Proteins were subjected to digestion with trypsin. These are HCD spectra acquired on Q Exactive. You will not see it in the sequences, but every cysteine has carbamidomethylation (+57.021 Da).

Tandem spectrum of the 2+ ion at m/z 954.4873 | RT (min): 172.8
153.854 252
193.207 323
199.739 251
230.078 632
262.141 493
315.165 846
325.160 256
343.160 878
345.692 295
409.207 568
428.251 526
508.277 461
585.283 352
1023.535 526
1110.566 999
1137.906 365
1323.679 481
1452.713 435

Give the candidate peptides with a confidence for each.
GGDILENVSSVDTIVFDK
Confidence: 99%

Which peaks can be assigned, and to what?
230.078: b3, 262.141: y2, 315.165: a4, 343.160: b4, 409.207: y3, 508.277: y4, 585.283: b6, 1023.535: y9, 1110.566: y10, 1323.679: y12, 1452.713: y13

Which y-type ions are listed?
y2, y3, y4, y9, y10, y12 and y13.

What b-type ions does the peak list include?
b3, b4 and b6.